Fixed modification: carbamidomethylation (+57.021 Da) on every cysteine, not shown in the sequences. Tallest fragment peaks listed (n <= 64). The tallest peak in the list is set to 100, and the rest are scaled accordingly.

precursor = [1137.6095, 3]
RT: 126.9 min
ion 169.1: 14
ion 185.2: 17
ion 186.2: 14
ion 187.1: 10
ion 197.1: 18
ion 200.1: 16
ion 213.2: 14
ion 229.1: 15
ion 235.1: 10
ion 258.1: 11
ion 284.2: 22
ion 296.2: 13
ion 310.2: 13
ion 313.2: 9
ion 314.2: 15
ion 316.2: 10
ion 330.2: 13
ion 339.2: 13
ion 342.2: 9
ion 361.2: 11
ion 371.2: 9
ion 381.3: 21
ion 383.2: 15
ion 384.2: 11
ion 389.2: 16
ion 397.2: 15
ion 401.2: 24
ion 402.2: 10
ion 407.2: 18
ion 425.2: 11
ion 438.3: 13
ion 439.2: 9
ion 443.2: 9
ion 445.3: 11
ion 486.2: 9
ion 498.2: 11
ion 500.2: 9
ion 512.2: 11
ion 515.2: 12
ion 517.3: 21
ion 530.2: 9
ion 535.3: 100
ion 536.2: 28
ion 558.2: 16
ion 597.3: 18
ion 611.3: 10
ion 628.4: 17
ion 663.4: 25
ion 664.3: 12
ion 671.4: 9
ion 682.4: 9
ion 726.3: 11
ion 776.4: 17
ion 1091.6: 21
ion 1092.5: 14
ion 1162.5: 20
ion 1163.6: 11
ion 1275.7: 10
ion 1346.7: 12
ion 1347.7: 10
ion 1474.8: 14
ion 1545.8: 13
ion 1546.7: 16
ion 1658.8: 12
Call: unidentified
Measured neutral mass: 3409.807 Da

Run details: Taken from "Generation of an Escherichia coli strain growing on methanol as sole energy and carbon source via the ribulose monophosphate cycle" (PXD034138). Sampled organism(s): Escherichia coli. Experimental condition: material: cells. Digest: trypsin. The instrument was Orbitrap Fusion Lumos. Fragments were measured at unit resolution, so match them within 0.5 m/z.